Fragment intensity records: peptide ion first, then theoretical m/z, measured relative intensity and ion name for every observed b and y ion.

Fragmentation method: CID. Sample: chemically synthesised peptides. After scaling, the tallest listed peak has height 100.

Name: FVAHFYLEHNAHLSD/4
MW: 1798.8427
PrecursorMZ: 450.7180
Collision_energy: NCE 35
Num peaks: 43
134.045 1 y1
221.077 2 y2
228.124 1 b4++
247.144 5 b2
265.124 1 y7+++
301.658 1 b5++
308.139 1 y8+++
318.181 1 b3
328.654 1 y6++
334.161 1 y3
345.833 1 y9+++
382.191 2 b9+++
383.190 1 b6++
397.183 1 y7++
400.188 2 y10+++
420.205 1 b10+++
439.732 1 b7++
455.240 1 b4
461.704 1 y8++
471.220 1 y4
489.570 7 b12+++
494.897 4 y12+++
504.253 1 b8++
518.576 100 y13+++
527.265 1 b13+++
542.257 1 y5
599.778 4 y10++
602.309 1 b5
629.804 1 b10++
656.300 1 y6
665.322 1 b11++
673.312 6 y11++
733.852 7 b12++
741.842 1 y12++
765.372 1 b6
777.360 1 y13++
790.394 1 b13++
793.359 1 y7
878.456 1 b7
922.401 1 y8
1007.499 1 b8
1035.485 1 y9
1329.637 1 b11

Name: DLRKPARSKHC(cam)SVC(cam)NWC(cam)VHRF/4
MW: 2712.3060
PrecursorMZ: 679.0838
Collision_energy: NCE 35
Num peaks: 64
204.127 1 b5+++
227.806 1 b6+++
229.118 2 b2
230.127 4 y3++
240.120 2 y5+++
257.161 3 b4++
279.661 4 y4++
279.840 4 b7+++
302.146 1 y6+++
322.187 20 y2
340.161 1 y7+++
341.206 2 b6++
351.549 4 b9+++
359.676 10 y5++
385.219 5 b3
393.504 2 y8+++
397.235 2 b10+++
419.256 7 b7++
426.527 1 y9+++
450.579 4 b11+++
452.716 14 y6++
459.246 50 y3
508.881 1 y11+++
512.612 22 b13+++
513.314 10 b4
526.820 14 b9++
558.315 57 y4
565.956 56 b14+++
589.753 30 y8++
595.349 9 b10++
603.970 33 b15+++
610.367 7 b5
626.277 7 y14+++
639.287 15 y9++
665.997 68 b16+++
681.404 5 b6
682.803 1 y10++
718.345 100 y5
719.340 71 b17+++
734.340 5 y17+++
752.363 37 b18+++
762.818 5 y11++
768.415 21 b13++
777.039 13 y18+++
829.072 3 y19+++
831.348 6 y12++
837.505 3 b7
848.430 12 b14++
866.767 2 y20+++
895.395 5 y13++
904.425 28 y6
905.452 50 b15++
924.537 3 b8
938.911 5 y14++
998.491 17 b16++
1016.962 1 y15++
1018.468 16 y7
1052.480 1 y16++
1052.632 1 b9
1078.507 1 b17++
1128.041 5 b18++
1178.498 10 y8
1189.691 1 b10
1277.567 1 y9

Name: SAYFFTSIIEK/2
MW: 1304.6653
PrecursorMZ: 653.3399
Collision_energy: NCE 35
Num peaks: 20
276.155 3 y2
295.181 3 y5++
322.140 25 b3
345.705 1 y6++
389.239 9 y3
419.239 2 y7++
469.208 26 b4
492.774 7 y8++
502.324 13 y4
574.305 91 y9++
589.356 63 y5
616.277 56 b5
690.403 100 y6
717.324 22 b6
837.472 86 y7
917.440 4 b8
984.540 56 y8
1030.524 7 b9
1147.603 8 y9
1159.567 11 b10

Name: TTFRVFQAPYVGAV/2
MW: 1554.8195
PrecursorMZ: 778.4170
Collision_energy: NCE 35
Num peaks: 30
246.145 2 y3
345.213 4 y4
350.171 1 b3
476.256 1 b8++
506.272 2 b4
508.277 1 y5
524.782 1 b9++
603.835 1 y11++
605.329 63 y6
605.341 63 b5
606.314 37 b10++
655.848 56 b11++
676.366 30 y7
677.369 15 y12++
684.359 36 b12++
719.878 100 b13++
727.893 1 y13++
752.409 10 b6
804.425 6 y8
880.468 32 b7
951.493 70 y9
951.505 70 b8
1048.557 1 b9
1050.562 2 y10
1206.663 1 y11
1211.621 10 b10
1310.689 12 b11
1353.731 1 y12
1367.711 1 b12
1438.748 1 b13

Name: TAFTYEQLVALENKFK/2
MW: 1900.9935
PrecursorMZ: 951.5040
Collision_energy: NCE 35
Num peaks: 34
294.181 4 y2
320.160 2 b3
421.208 5 b4
422.276 5 y3
531.321 1 y9++
536.319 23 y4
584.271 3 b5
595.351 3 y10++
659.872 2 y11++
665.362 33 y5
713.314 6 b6
741.404 11 y12++
778.446 37 y6
791.927 34 y13++
841.373 8 b7
849.483 100 y7
865.462 60 y14++
878.451 3 b15++
900.980 4 y15++
948.551 1 y8
954.457 3 b8
1053.525 20 b9
1061.635 29 y9
1124.562 14 b10
1189.694 29 y10
1237.646 8 b11
1318.737 36 y11
1366.689 4 b12
1480.732 1 b13
1481.800 17 y12
1582.848 8 y13
1608.827 1 b14
1729.916 1 y14
1755.895 8 b15

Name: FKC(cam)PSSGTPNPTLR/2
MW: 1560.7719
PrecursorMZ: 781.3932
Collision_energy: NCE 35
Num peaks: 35
276.171 11 b2
288.203 1 y2
389.251 1 y3
399.727 1 y7++
428.238 1 y8++
433.197 1 b8++
436.201 37 b3
471.754 1 y9++
481.724 1 b9++
486.303 6 y4
515.270 1 y10++
533.254 1 b4
538.745 1 b10++
563.796 3 y11++
587.271 1 b11++
600.346 2 y5
620.286 2 b5
643.812 36 y12++
694.337 2 b13++
697.399 23 y6
707.859 6 y13++
764.340 7 b7
798.447 5 y7
855.468 14 y8
865.387 5 b8
942.500 9 y9
962.440 1 b9
1029.532 4 y10
1076.483 4 b10
1126.585 100 y11
1173.536 1 b11
1274.583 1 b12
1286.616 27 y12
1387.667 3 b13
1414.711 2 y13

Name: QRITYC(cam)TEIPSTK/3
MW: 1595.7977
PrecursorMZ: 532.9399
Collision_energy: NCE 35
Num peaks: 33
168.100 1 y3++
216.626 5 y4++
248.160 3 y2
250.153 1 b4++
273.168 4 y5++
285.167 7 b2
331.685 12 b5++
335.193 5 y3
337.690 1 y6++
388.213 31 y7++
398.251 32 b3
411.700 62 b6++
432.245 100 y4
462.224 35 b7++
468.229 36 y8++
499.299 18 b4
526.745 28 b8++
545.329 56 y5
549.760 15 y9++
583.287 48 b9++
600.284 5 y10++
631.814 9 b10++
662.362 32 b5
674.372 44 y6
675.330 23 b11++
725.853 10 b12++
775.420 76 y7
822.393 18 b6
923.440 5 b7
935.450 10 y8
1052.483 5 b8
1098.514 1 y9
1165.567 1 b9

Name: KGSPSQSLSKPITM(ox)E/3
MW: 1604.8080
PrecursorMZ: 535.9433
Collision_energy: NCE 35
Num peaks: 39
186.124 1 b2
229.124 1 b5++
273.156 2 b3
293.153 1 b6++
295.096 10 y2
336.669 7 b7++
367.691 1 y6++
370.208 9 b4
393.211 12 b8++
396.144 14 y3
411.207 4 y7++
436.727 12 b9++
457.241 3 b5
467.749 6 y8++
500.775 18 b10++
509.228 23 y4
511.265 6 y9++
549.301 1 b11++
575.295 1 y10++
585.299 9 b6
606.280 62 y5
618.811 1 y11++
656.367 21 b13++
667.337 2 y12++
672.331 26 b7
710.853 3 y13++
729.885 100 b14++
734.375 11 y6
739.364 6 y14++
785.415 10 b8
821.407 57 y7
872.447 8 b9
934.491 3 y8
1000.542 1 b10
1021.523 2 y9
1097.595 1 b11
1210.679 1 b12
1236.614 1 y11
1311.727 1 b13

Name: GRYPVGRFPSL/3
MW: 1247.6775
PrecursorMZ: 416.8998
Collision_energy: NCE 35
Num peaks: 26
132.102 7 y1
189.100 1 b3++
214.130 1 b2
219.134 1 y2
237.627 13 b4++
287.161 27 b5++
310.182 1 y5++
315.672 5 b6++
316.187 5 y3
338.692 4 y6++
377.193 13 b3
388.227 1 y7++
393.722 6 b7++
436.753 1 y8++
463.255 2 y4
467.256 18 b8++
474.246 2 b4
515.783 2 b9++
518.285 1 y9++
559.299 100 b10++
573.314 4 b5
596.335 1 y10++
619.356 1 y5
630.336 1 b6
676.378 31 y6
775.446 1 y7

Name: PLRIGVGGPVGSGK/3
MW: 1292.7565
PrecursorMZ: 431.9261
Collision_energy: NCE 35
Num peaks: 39
147.113 2 y1
184.126 3 b3++
204.134 3 y2
211.144 3 b2
224.132 1 y5++
240.668 2 b4++
269.179 10 b5++
272.658 100 y6++
291.166 6 y3
301.169 19 y7++
318.713 28 b6++
329.680 15 y8++
347.224 5 b7++
348.188 50 y4
367.245 14 b3
375.735 13 b8++
379.214 2 y9++
424.261 10 b9++
447.256 24 y5
464.267 2 y11++
473.795 8 b10++
480.329 3 b4
502.306 3 b11++
537.351 26 b5
542.317 65 y12++
544.309 46 y6
574.333 5 b13++
598.859 57 y13++
601.330 16 y7
636.419 39 b6
658.352 53 y8
693.441 19 b7
750.462 33 b8
757.420 2 y9
814.442 1 y10
847.515 1 b9
927.526 1 y11
946.583 1 b10
1003.605 1 b11